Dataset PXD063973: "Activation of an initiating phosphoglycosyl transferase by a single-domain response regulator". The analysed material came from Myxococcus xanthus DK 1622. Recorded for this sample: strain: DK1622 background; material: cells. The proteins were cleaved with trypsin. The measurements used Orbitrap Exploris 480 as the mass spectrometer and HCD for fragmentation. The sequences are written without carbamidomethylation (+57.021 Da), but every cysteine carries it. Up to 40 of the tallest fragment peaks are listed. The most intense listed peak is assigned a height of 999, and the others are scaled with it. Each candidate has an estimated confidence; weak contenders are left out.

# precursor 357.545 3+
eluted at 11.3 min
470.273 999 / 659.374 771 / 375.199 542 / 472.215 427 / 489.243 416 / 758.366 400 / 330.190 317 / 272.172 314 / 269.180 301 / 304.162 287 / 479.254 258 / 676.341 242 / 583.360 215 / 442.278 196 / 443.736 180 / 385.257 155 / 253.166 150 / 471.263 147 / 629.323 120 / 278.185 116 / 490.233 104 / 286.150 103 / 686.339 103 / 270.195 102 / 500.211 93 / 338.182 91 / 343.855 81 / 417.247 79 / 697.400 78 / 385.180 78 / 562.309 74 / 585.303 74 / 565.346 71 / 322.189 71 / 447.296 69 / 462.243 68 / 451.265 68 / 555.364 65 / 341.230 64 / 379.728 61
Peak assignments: [(447.296, "y4"), (562.309, "y5"), (659.374, "y6"), (330.190, "y6++"), (379.728, "y7++")]
Interpretation: ALGAVPDTAKK
Confidence: 0.90
Modifications: none; Formula: C47H83N13O15; Share of listed intensity explained: 16%; Organism: Myxococcus xanthus; Precursor neutral mass: 1069.613 Da; Stretches of unproven order: A1-A4, T8-K11
Probable second peptide in the scan: LRAELNAER, 3+, precursor 357.87. Ions: b2 270.195, y2 304.162, b3 341.230, y3 375.199, b4 470.273, y4 489.243, b5 583.360, b6 697.400